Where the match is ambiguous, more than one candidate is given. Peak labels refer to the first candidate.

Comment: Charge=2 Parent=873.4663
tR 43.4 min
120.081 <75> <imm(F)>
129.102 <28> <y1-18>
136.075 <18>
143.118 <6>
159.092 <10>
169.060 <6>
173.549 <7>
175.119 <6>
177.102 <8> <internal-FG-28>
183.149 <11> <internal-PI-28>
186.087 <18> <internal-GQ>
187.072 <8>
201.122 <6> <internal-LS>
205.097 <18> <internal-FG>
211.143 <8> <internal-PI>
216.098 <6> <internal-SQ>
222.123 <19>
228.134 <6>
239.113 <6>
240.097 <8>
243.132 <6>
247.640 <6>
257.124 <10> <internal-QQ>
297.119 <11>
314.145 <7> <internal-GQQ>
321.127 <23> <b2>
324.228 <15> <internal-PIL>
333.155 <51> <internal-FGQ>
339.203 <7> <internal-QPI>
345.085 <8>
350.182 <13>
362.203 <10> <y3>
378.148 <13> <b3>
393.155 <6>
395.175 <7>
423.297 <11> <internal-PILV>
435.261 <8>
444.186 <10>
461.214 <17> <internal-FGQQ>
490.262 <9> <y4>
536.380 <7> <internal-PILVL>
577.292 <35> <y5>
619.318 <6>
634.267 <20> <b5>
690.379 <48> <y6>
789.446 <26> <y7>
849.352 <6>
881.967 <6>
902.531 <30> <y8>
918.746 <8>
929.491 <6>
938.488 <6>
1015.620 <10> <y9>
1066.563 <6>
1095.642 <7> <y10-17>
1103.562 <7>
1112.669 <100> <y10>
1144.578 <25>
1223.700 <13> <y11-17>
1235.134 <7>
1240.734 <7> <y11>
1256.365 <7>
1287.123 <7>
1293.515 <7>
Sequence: (+42.01)-MFGQQPILVLSQNTK
How sure: 0.99
Modified residues: acetylation on the N-terminus | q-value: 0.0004

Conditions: The protein sample was treated with trypsin for digestion. Instrument | Orbitrap Fusion.